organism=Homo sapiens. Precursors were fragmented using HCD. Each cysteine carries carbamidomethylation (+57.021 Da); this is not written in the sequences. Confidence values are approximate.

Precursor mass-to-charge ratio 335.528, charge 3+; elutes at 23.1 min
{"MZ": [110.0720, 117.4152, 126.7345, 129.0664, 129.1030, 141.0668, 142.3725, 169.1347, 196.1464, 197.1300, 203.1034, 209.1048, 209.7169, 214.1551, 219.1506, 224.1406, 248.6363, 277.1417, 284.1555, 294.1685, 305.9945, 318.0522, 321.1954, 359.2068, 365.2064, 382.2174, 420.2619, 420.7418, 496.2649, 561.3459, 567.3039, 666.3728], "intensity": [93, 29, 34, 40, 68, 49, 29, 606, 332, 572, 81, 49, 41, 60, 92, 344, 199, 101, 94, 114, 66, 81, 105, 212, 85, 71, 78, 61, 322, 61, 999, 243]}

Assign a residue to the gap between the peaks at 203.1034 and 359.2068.
The interval measures 156.1034 and matches arginine (R), residue mass 156.1011.

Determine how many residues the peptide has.
9 amino acid residues.

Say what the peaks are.
m/z 203.1034: y2
m/z 359.2068: y3
m/z 496.2649: y4
m/z 248.6363: y4(2+)
m/z 567.3039: y5
m/z 284.1555: y5(2+)
m/z 666.3728: y6
m/z 382.2174: y7(2+)
m/z 224.1406: b2-H2O
m/z 321.1954: b3-H2O
m/z 420.2619: b4-H2O
m/z 214.1551: a2
m/z 169.1347: internal-PV-CO
m/z 197.1300: internal-PV
m/z 209.1048: internal-AH
m/z 294.1685: internal-HR
m/z 365.2064: internal-AHR
m/z 110.0720: imm H

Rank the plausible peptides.
QLPVAHRPS (0.99)

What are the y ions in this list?
y2, y3, y4, y5, y6 and y7.

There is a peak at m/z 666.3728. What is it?
The ion at m/z 666.3728 is y6, corresponding to the last 6 residues (VAHRPS), charge 1+.

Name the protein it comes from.
SURP and G-patch domain-containing protein 1 (SUGP1, Q8IWZ8), residues 151 to 159.